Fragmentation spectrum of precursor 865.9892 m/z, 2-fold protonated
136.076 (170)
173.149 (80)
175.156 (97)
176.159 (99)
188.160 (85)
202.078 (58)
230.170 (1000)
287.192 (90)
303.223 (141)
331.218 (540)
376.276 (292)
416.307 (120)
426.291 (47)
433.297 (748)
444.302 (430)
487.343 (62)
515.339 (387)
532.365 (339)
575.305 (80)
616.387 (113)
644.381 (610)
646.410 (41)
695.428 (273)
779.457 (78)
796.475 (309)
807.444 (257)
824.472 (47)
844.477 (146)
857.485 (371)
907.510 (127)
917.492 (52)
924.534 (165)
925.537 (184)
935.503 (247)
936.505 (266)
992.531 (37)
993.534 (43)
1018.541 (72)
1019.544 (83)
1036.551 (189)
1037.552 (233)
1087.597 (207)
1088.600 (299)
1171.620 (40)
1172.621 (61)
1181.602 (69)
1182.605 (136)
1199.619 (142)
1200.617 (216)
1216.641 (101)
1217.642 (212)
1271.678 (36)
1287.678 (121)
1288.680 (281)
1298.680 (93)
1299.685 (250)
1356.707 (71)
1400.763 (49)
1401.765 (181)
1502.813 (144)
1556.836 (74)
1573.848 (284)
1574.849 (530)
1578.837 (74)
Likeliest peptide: (+229.16)-TLAEYQTYVGK(+229.16)
Reliability: 0.99
Elemental formula: C74[13C]8H129N15[15N]2O23
Monoisotopic mass: 1729.9656 Da
Precursor error: -1.0 ppm
Backbone bonds with an ion: 10 of 10
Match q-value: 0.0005
Precursor neutral mass: 1729.964 Da
Order not fixed by the main ion series: none
What each peak is:
136.076  imm. Y
230.170  whole tag
303.223  a1
331.218  b1
376.276  y1
416.307  a2
426.291  b2-H2O
433.297  y2
444.302  b2
487.343  a3
515.339  b3
532.365  y3
616.387  a4
644.381  b4
695.428  y4
779.457  y5-NH3
796.475  y5
807.444  b5
907.510  y6-NH3
917.492  b6-H2O
924.534  y6
925.537  y6 isotope
935.503  b6
936.505  b6 isotope
1018.541  b7-H2O
1019.544  b7-H2O isotope
1036.551  b7
1037.552  b7 isotope
1087.597  y7
1171.620  a8
1181.602  b8-H2O
1199.619  b8
1216.641  y8
1287.678  y9
1298.680  b9
1400.763  y10

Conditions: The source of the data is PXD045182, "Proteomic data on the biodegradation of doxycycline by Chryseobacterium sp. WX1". The origin of the sample is Chryseobacterium sp. P567. Conditions of this sample: strain: WX1; material: cells; time: 24 h; medium: doxycycline degradation medium. The proteins had been digested by trypsin. The peptide ions were fragmented by HCD; the mass spectrometer was Orbitrap Exploris 480.